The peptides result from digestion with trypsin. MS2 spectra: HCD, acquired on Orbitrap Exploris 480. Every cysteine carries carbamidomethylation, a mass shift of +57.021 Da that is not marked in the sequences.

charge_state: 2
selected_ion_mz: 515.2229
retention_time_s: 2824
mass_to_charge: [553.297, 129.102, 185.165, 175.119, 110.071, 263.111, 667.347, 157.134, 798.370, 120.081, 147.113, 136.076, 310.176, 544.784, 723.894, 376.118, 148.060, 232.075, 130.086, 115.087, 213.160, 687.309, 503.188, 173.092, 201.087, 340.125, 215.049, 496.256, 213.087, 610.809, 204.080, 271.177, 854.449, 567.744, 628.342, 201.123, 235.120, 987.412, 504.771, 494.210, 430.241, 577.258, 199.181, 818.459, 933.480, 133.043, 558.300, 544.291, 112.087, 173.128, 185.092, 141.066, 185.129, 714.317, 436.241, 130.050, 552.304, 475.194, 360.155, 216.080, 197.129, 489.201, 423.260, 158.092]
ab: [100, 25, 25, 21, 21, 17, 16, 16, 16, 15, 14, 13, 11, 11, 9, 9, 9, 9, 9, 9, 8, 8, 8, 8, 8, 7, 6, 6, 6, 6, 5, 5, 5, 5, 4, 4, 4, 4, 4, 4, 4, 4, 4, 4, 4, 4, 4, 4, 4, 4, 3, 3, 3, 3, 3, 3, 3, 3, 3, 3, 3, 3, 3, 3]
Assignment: ACMDEIYK, 90%
Mods: only the fixed ones
Mass error: +0.5 ppm
Share of listed intensity explained: 20%
Bonds covered: 5 of 7
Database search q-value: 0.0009
Precursor neutral mass: 1028.431 Da
Peak annotations: y1 147.113, y2 310.176, y3 423.260, y4 552.304, y6 798.370, b2 232.075, y1-18 129.102, y1-17 130.086, a2 204.080, immonium C(cam) 133.043, immonium Y 136.076